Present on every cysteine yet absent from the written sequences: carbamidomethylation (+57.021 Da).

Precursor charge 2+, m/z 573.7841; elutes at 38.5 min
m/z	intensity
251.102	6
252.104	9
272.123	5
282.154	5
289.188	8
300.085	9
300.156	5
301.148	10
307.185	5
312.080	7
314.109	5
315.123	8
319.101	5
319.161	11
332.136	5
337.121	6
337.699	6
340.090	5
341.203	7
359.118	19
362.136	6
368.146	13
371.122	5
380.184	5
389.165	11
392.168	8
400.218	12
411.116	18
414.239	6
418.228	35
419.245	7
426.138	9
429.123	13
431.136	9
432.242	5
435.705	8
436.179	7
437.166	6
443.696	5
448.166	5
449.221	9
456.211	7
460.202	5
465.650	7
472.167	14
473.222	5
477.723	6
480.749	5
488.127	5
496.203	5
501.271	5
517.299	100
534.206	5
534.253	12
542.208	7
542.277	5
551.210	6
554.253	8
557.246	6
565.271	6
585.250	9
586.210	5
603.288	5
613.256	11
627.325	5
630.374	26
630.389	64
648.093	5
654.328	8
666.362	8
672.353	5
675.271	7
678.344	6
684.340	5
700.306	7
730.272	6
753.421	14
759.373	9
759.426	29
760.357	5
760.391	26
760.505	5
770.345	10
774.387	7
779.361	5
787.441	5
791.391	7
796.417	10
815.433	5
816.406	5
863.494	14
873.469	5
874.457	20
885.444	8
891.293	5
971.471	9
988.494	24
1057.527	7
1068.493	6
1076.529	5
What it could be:
1) ASNDEIVEAAK (confidence 99%)
Chemical formula: C47H79N13O20
Theoretical neutral mass: 1145.5564 Da
Error: -2.4 ppm
Cleavages seen: 7 of 10
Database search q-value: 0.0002
Taxon: Schizosaccharomyces pombe
Neutral mass: 1145.554 Da
Marked peaks:
  517.30 y5
  630.39 y6
  418.23 y4
  759.43 y7
  988.49 y9
  874.46 y8
  359.12 internal-NDE
  400.22 y4-18
  613.26 b6-17
  971.47 y9-17
  289.19 y3
  1057.53 y10-18
  565.27 parent-17^2
  371.12 b4-17
  300.16 internal-VEA
  272.12 internal-EAA
  307.19 y6-17^2

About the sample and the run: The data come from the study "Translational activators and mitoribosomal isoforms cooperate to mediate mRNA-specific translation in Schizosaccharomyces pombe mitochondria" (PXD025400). Sample species: Schizosaccharomyces pombe 927. Proteolysis was carried out with trypsin. Which instrument? timsTOF Pro.